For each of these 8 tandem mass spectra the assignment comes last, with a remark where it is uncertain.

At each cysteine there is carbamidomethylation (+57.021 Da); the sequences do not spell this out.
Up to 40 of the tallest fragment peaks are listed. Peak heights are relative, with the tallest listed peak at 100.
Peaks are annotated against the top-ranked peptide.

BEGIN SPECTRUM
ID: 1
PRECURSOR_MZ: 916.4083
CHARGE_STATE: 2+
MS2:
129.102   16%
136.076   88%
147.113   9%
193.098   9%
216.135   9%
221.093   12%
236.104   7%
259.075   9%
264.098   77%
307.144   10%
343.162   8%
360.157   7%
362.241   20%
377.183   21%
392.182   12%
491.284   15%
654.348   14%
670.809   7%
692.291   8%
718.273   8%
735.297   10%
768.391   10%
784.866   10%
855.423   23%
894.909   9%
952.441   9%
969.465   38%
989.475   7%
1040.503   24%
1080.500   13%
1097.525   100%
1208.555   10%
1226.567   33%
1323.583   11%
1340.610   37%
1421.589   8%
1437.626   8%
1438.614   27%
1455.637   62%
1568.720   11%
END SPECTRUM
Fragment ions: 147.113 [y1] | 362.241 [y3] | 491.284 [y4] | 654.348 [y5] | 768.391 [y6] | 855.423 [y7] | 969.465 [y8] | 1040.503 [y9] | 1097.525 [y10] | 1226.567 [y11] | 1340.610 [y12] | 670.809 [y12(2+)] | 1455.637 [y13] | 1568.720 [y14] | 784.866 [y14(2+)] | 129.102 [y1-H2O] | 952.441 [y8-NH3] | 1080.500 [y10-NH3] | 1208.555 [y11-H2O] | 1323.583 [y12-NH3] | 1437.626 [y13-H2O] | 1438.614 [y13-NH3] | 216.135 [int(SK)] | 343.162 [int(LDN)] | 392.182 [int(YLD)] | 136.076 [Y immonium]
ID: (ac)-GYLDNEGANSNYESKK at M+1, firm, 99%
Bonds covered: 13 of 15

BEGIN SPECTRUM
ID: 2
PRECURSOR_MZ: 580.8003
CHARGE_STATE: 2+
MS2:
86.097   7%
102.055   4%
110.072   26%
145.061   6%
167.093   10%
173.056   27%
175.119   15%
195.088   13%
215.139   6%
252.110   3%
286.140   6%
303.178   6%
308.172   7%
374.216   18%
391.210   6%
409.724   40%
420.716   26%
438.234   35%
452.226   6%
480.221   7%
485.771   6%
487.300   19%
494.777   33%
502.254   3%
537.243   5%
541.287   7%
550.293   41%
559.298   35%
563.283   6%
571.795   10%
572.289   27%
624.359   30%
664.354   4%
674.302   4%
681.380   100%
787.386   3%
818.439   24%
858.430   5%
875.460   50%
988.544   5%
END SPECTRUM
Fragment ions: 175.119 [y1] | 303.178 [y2] | 374.216 [y3] | 487.300 [y4] | 624.359 [y5] | 681.380 [y6] | 818.439 [y7] | 409.724 [y7(2+)] | 875.460 [y8] | 438.234 [y8(2+)] | 988.544 [y9] | 494.777 [y9(2+)] | 664.354 [y6-NH3] | 858.430 [y8-NH3] | 571.795 [precursor-NH3(2+)] | 167.093 [int(GH-CO)] | 195.088 [int(GH)] | 252.110 [int(GHG)] | 308.172 [int(IGH)] | 86.097 [L/I immonium] | 102.055 [E immonium] | 110.072 [H immonium] | 572.289 [precursor-NH3(2+) iso1]
ID: (ac)-EIGHGHLAQR at M+1, good, 90%
Bonds covered: 9 of 9

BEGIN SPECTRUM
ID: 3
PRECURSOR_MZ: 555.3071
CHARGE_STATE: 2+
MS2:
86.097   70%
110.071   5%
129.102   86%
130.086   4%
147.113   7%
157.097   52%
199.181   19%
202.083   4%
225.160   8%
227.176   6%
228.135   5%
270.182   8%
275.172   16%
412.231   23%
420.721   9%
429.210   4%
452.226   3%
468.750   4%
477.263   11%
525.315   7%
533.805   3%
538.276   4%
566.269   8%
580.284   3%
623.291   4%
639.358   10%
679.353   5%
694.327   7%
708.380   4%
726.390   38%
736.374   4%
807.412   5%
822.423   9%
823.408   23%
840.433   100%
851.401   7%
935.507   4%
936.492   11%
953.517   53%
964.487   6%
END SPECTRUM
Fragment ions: 147.113 [y1] | 275.172 [y3] | 412.231 [y4] | 525.315 [y5] | 639.358 [y6] | 726.390 [y7] | 840.433 [y8] | 420.721 [y8(2+)] | 953.517 [y9] | 477.263 [y9(2+)] | 129.102 [y1-H2O] | 130.086 [y1-NH3] | 708.380 [y7-H2O] | 822.423 [y8-H2O] | 823.408 [y8-NH3] | 935.507 [y9-H2O] | 936.492 [y9-NH3] | 468.750 [y9-NH3(2+)] | 202.083 [int(NS)] | 228.135 [int(IN)] | 429.210 [int(INSN)] | 452.226 [int(SNLH)] | 86.097 [L/I immonium] | 110.071 [H immonium]
ID: (ac)-IINSNLHGAK at M+1, good, 90%
Bonds covered: 8 of 9

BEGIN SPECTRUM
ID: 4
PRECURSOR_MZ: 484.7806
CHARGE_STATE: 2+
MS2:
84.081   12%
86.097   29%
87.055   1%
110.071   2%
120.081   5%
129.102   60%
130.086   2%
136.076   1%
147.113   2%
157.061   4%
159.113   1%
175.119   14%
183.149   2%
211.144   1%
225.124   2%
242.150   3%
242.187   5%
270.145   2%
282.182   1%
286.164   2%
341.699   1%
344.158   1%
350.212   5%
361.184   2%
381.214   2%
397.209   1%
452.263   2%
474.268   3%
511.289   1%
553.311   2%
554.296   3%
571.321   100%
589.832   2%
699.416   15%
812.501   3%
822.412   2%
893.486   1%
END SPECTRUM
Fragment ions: 175.119 [y1] | 361.184 [y3] | 474.268 [y4] | 571.321 [y5] | 286.164 [y5(2+)] | 699.416 [y6] | 350.212 [y6(2+)] | 812.501 [y7] | 157.061 [b1] | 270.145 [b2] | 344.158 [y3-NH3] | 553.311 [y5-H2O] | 554.296 [y5-NH3] | 341.699 [y6-NH3(2+)] | 381.214 [b3-NH3] | 242.150 [a2] | 183.149 [int(PL-CO)] | 211.144 [int(PL)] | 242.187 [int(IK)] | 282.182 [int(PLA)] | 397.209 [int(PLAD)] | 84.081 [K-NH3 immonium] | 86.097 [L/I immonium] | 87.055 [N immonium]
ID: (ac)-NIKPLADR, firm, 99%
Bonds covered: 6 of 7

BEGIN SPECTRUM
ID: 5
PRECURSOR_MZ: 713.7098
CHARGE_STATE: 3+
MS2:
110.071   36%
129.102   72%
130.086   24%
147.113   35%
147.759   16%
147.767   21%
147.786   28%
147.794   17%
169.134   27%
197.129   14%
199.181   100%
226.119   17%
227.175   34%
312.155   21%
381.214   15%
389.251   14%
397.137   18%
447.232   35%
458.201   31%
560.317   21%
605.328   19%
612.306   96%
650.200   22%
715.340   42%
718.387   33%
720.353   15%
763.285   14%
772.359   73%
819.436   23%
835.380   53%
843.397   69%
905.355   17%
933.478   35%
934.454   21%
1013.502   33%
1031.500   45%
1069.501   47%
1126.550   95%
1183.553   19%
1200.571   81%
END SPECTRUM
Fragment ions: 147.113 [y1] | 389.251 [y3] | 605.328 [y5] | 720.353 [y6] | 835.380 [y7] | 934.454 [y8] | 1031.500 [y9] | 227.175 [b2] | 129.102 [y1-H2O] | 130.086 [y1-NH3] | 199.181 [a2] | 312.155 [int(PVD)]
ID: LLQAKPVDQNPVDDTN(deam)NKK at M+1, good, 90%
Bonds covered: 8 of 18

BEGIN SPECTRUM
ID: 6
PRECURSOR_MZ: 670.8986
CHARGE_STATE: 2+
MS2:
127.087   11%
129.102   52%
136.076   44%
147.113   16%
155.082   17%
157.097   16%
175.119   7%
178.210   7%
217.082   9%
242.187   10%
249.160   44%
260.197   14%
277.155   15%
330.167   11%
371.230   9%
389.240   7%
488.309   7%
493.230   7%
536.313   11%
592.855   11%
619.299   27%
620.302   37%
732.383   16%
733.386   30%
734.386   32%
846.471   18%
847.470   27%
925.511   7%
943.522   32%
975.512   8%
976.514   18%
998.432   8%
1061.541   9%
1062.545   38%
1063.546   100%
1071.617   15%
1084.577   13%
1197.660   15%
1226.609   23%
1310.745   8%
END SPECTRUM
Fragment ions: 147.113 [y1] | 260.197 [y2] | 389.240 [y3] | 488.309 [y4] | 943.522 [y8] | 1071.617 [y9] | 536.313 [y9(2+)] | 592.855 [y10(2+)] | 129.102 [y1-H2O] | 242.187 [y2-H2O] | 371.230 [y3-H2O] | 925.511 [y8-H2O]
ID: (ac)-ILKNNNIVELK at M+1, good, 90%
Bonds covered: 7 of 10

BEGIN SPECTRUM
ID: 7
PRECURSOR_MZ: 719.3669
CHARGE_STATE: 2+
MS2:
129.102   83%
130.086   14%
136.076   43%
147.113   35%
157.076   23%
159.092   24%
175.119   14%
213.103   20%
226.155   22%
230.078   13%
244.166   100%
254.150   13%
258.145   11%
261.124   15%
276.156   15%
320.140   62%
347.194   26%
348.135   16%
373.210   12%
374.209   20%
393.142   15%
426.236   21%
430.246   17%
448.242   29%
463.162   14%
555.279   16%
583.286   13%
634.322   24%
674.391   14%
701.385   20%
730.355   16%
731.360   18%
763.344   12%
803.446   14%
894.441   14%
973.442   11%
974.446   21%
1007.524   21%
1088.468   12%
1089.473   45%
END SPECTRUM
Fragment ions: no assignments
ID: unidentified

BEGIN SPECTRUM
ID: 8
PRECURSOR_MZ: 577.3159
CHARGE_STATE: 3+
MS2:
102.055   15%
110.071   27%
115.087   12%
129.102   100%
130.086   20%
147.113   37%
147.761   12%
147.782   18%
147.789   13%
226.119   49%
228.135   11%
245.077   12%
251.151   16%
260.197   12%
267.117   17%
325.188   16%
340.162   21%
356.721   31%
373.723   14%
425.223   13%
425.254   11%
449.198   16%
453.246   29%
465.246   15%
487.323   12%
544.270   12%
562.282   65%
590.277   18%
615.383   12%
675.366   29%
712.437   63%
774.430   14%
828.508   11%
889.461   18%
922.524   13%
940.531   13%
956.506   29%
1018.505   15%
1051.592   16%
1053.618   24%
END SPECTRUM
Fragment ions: no assignments
ID: no reliable match

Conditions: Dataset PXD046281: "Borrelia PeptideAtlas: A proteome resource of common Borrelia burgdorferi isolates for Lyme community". The sample was sourced from Borreliella burgdorferi. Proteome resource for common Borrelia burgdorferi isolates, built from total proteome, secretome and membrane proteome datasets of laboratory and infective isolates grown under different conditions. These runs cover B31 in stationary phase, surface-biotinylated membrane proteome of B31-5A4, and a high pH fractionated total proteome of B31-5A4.